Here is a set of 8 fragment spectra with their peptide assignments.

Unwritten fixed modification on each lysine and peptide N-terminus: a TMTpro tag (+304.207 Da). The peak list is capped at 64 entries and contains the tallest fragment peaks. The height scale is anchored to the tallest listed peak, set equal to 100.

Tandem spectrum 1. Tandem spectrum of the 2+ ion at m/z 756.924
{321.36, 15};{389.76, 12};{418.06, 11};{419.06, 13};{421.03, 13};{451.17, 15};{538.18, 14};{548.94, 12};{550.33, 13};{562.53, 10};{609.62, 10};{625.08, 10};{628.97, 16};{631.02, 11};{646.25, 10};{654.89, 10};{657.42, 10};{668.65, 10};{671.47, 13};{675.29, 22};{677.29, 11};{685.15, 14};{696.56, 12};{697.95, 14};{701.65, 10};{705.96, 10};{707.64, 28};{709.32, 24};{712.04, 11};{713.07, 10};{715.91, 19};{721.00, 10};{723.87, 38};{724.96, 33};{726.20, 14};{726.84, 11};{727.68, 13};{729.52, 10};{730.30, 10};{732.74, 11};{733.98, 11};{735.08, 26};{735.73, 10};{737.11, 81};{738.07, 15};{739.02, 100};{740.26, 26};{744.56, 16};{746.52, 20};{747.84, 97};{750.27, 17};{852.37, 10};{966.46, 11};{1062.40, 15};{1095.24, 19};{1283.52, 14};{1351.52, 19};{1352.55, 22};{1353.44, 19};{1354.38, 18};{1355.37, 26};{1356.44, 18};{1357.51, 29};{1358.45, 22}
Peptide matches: {"LEGAEEEK": "85%", "other": "15%"}
Molecular formula: C53[13C]14H111N11[15N]4O23 | Calculated mass: 1511.8328 Da | Cleavages seen: 5 of 7 | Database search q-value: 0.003 | Protein's organism: Homo sapiens | Measured neutral mass: 1511.833 Da
Assignments: 418.06 is b1; 451.17 is y1; 675.29 is b4; 709.32 is y3; 747.84 is precursor-H2O 2+; 966.46 is y6; 1062.40 is b7

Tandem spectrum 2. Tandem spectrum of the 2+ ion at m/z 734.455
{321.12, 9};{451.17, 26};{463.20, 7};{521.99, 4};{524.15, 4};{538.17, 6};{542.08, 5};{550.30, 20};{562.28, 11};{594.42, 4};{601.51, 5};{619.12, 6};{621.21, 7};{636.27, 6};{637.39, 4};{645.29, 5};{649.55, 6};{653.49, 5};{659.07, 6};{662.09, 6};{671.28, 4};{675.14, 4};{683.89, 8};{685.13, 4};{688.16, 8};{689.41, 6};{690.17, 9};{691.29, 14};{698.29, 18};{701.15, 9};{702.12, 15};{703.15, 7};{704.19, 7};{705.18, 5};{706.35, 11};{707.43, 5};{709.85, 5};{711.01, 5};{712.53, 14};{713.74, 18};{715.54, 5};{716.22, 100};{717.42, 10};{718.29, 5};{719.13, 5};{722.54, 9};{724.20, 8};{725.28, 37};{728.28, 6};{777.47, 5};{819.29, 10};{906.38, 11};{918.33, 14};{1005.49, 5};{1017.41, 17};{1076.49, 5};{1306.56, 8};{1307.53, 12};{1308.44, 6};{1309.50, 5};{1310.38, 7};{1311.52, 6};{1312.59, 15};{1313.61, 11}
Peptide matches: {"SAVEQVVK": "99%"}
Molecular formula: C53[13C]14H116N12[15N]4O19 | Calculated mass: 1466.8954 Da | Cleavages seen: 7 of 7 | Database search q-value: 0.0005 | Protein's organism: Homo sapiens | Measured neutral mass: 1466.895 Da
Assignments: 451.17 is y1; 463.20 is b2; 550.30 is y2; 562.28 is b3; 691.29 is b4; 725.28 is precursor-H2O 2+; 777.47 is y4; 819.29 is b5; 906.38 is y5; 918.33 is b6; 1005.49 is y6; 1017.41 is b7; 1076.49 is y7

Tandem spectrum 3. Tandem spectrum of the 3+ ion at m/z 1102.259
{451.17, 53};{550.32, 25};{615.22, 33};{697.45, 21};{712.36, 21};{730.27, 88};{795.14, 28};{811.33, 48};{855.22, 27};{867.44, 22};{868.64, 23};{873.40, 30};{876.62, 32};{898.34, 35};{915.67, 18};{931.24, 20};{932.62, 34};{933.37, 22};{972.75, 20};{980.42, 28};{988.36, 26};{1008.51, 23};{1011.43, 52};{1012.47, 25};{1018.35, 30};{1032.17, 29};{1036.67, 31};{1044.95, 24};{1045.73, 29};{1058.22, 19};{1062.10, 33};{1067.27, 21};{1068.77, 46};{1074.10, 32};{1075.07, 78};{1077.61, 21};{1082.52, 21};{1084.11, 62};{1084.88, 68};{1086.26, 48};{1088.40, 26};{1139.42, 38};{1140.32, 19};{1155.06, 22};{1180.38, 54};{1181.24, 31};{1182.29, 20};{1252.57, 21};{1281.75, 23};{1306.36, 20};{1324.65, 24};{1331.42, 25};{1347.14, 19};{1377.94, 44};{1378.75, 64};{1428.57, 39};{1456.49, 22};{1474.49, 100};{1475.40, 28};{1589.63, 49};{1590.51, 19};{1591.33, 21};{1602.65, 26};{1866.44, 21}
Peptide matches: {"DLSQMTSITQNDIISTLQSLNM(ox)VK": "90%"}
Molecular formula: C128[13C]14H244N32[15N]4O48S2 | Calculated mass: 3303.7551 Da | Cleavages seen: 11 of 23 | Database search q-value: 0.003 | Protein's organism: Homo sapiens | Measured neutral mass: 3303.755 Da
Assignments: 451.17 is y1; 550.32 is y2; 730.27 is b4-H2O; 811.33 is y4; 867.44 is b13-H2O 2+; 876.62 is b13 2+; 932.62 is b14 2+; 980.42 is b6; 1011.43 is y6; 1018.35 is b16-H2O 2+ or b16-NH3 2+; 1067.27 is b7; 1139.42 is y7; 1140.32 is y7 13C; 1180.38 is b8; 1181.24 is b8 13C; 1252.57 is y8; 1377.94 is b22 2+

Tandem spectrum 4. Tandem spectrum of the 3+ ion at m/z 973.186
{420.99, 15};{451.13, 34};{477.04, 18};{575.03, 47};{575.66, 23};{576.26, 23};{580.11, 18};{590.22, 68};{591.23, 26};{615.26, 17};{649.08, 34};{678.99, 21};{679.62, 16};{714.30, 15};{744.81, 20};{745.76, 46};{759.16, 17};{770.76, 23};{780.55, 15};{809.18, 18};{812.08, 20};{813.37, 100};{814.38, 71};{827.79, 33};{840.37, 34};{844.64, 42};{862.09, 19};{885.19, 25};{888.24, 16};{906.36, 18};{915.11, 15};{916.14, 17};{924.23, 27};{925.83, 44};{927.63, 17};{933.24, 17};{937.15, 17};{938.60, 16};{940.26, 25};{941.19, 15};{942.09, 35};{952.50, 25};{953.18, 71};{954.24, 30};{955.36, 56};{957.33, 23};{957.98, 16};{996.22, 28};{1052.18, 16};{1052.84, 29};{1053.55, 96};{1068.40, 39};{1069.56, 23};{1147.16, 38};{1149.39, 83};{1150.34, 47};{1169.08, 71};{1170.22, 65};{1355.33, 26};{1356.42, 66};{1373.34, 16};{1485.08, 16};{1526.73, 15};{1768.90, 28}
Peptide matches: {"APLNIPGTPVLEDFPQNDDEK": "99%"}
Molecular formula: C118[13C]14H207N27[15N]4O42 | Calculated mass: 2916.5366 Da | Cleavages seen: 9 of 20 | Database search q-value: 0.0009 | Protein's organism: Homo sapiens | Measured neutral mass: 2916.536 Da
Assignments: 451.13 is y1; 580.11 is y2; 744.81 is b12-H2O 2+; 770.76 is y10 2+; 813.37 is b5; 827.79 is y11 2+; 885.19 is b14 2+; 906.36 is y5-H2O; 924.23 is y5; 925.83 is y13 2+; 933.24 is b15 2+; 1052.18 is y6; 1052.84 is y16 2+; 1068.40 is b8; 1069.56 is b8 13C; 1149.39 is y7; 1150.34 is y7 13C; 1768.90 is b14

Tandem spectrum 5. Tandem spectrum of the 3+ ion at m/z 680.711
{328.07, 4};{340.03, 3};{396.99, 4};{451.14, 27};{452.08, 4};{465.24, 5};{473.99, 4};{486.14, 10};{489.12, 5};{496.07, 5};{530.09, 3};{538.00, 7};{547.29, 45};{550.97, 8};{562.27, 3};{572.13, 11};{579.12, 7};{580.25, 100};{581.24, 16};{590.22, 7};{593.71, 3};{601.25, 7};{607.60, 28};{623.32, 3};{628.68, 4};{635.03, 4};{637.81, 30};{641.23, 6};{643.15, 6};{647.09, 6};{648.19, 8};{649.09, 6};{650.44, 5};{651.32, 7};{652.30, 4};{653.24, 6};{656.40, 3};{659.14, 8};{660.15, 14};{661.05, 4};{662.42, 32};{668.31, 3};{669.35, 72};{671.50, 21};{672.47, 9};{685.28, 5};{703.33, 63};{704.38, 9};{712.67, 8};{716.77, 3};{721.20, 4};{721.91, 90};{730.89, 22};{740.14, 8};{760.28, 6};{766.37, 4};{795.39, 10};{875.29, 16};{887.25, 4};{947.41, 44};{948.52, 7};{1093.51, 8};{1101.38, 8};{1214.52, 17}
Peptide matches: {"LATLPM(ox)PDDSVEK": "99%"}
Molecular formula: C77[13C]14H152N16[15N]4O29S | Calculated mass: 2039.1106 Da | Cleavages seen: 7 of 12 | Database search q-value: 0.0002 | Protein's organism: Homo sapiens | Measured neutral mass: 2039.111 Da
Assignments: 451.14 is y1; 452.08 is y1 13C; 489.12 is b2; 547.29 is y7 2+; 580.25 is y2; 581.24 is y2 13C; 590.22 is b3; 628.68 is b9-H2O 2+; 637.81 is b9 2+; 660.15 is y9-H2O 2+; 669.35 is y9 2+; 703.33 is b4; 704.38 is b4 13C; 721.91 is b11-H2O 2+; 730.89 is b11 2+; 766.37 is y4; 795.39 is b12 2+; 947.41 is b6; 948.52 is b6 13C; 1093.51 is y7

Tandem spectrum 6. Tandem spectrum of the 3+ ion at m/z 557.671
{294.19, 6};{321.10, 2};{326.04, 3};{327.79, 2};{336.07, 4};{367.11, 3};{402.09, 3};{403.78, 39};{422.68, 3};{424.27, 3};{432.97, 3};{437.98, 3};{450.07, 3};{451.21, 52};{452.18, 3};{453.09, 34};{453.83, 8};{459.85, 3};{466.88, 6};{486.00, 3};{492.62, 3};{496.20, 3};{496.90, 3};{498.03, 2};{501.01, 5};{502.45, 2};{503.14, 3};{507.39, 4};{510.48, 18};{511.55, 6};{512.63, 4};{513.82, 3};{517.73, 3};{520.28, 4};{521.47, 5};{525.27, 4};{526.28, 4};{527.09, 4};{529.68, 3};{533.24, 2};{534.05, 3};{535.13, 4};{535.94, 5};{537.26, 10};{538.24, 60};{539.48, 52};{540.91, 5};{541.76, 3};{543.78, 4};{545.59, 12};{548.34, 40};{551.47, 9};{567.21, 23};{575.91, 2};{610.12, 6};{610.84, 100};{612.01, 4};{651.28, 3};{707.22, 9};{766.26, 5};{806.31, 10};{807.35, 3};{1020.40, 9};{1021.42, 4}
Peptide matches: {"VTCVVVDISK": "99%"}
Molecular formula: C62[13C]14H133N13[15N]4O21S | Calculated mass: 1669.9934 Da | Cleavages seen: 6 of 9 | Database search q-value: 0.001 | Measured neutral mass: 1669.991 Da
Assignments: 403.78 is b5 2+; 451.21 is y1; 452.18 is y1 13C; 453.09 is b6 2+; 510.48 is b7 2+; 538.24 is y2; 551.47 is precursor-H2O 3+; 567.21 is b8 2+; 610.84 is b9 2+; 651.28 is y3; 707.22 is b4; 766.26 is y4; 806.31 is b5; 807.35 is b5 13C; 1020.40 is b7; 1021.42 is b7 13C

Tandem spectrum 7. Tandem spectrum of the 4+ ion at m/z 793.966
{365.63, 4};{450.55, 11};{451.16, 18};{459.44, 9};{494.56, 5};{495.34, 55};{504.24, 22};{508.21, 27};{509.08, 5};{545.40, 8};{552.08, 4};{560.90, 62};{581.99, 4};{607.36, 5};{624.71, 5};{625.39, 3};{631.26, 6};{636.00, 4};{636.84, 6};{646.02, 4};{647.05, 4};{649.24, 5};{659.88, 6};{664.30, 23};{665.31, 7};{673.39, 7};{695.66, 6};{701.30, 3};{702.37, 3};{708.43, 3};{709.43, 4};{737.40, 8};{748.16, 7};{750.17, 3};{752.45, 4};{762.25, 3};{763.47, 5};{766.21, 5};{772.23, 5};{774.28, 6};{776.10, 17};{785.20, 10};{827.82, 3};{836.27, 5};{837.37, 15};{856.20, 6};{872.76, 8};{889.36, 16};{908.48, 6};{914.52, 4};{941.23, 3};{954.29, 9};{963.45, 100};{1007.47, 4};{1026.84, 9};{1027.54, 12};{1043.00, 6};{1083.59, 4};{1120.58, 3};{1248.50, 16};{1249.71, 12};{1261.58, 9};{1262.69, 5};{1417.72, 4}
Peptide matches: {"TAATVTSALQPPVLSLTQPTQVGVGK": "99%"}
Molecular formula: C129[13C]14H244N32[15N]4O43 | Calculated mass: 3171.8364 Da | Cleavages seen: 13 of 25 | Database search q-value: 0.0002 | Protein's organism: Homo sapiens | Measured neutral mass: 3171.835 Da
Assignments: 451.16 is y1; 495.34 is b8-H2O 2+; 504.24 is b8 2+; 508.21 is y2; 509.08 is y2 13C; 545.40 is y8 2+; 560.90 is b9 2+; 607.36 is y3; 631.26 is b4-H2O; 649.24 is b4; 659.88 is y10 2+; 664.30 is y4; 665.31 is y4 13C; 763.47 is y5; 827.82 is b14 2+; 914.52 is y15 2+; 963.45 is y16 2+; 1007.47 is b8; 1027.54 is y17 2+; 1083.59 is y18 2+; 1120.58 is b9; 1248.50 is b10

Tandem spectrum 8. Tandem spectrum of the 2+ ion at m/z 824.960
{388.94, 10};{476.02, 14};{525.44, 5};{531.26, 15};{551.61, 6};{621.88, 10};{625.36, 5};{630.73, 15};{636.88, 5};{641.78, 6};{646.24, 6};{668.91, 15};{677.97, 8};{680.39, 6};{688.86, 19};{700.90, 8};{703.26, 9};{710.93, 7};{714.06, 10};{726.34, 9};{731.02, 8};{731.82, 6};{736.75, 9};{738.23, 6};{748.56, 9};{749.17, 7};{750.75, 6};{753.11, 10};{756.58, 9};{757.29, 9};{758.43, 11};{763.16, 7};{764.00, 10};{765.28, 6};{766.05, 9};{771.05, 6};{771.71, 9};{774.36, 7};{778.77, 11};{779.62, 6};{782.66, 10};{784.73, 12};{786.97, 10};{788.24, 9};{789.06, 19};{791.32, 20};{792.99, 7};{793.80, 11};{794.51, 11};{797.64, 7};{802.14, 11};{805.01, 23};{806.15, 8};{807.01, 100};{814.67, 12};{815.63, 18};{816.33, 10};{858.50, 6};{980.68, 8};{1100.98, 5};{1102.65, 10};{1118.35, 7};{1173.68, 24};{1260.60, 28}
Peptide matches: {"LLPYPTLASPASD": "90%"}
Molecular formula: C70[13C]7H122N14[15N]2O23 | Calculated mass: 1647.9044 Da | Cleavages seen: 5 of 12 | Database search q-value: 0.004 | Protein's organism: Homo sapiens | Measured neutral mass: 1647.905 Da
Assignments: 388.94 is y4; 476.02 is y5; 531.26 is b2; 774.36 is b4-NH3; 791.32 is b4; 1102.65 is b7; 1118.35 is y11; 1173.68 is b8; 1260.60 is b9

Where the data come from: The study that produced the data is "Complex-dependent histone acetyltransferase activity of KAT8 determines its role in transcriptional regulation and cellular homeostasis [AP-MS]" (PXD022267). The sample comes from Homo sapiens. The study examines how the acetyltransferase KAT8 acts within the NSL and MSL complexes in human cells. For this interactome part, FLAG-tagged NSL complex members (KANSL2, KANSL3, KAT8) were immunoprecipitated from THP-1 cells and compared with parental THP-1 cells, four replicates each, multiplexed with TMTpro. Anti-FLAG M2 immunoprecipitation from THP-1 lysates, on-bead LysC/trypsin digestion, TMTpro 16-plex labelling, high-pH reversed-phase fractionation into superfractions; nanoAcquity UPLC, 50 cm EasySpray column, Orbitrap Fusion Lumos SPS-MS3. Sample conditions: strain: THP-1; material: cells, anti-FLAG immunoprecipitate; treatment: anti-FLAG pull-down; mixed bait: parental, FLAG-KANSL2, FLAG-KANSL3, FLAG-KAT8. Cleavage enzyme: trypsin. Peptides were fragmented with CID and the spectra were recorded on Orbitrap Fusion Lumos. Low-resolution MS/MS; allow 0.5 m/z on fragment masses.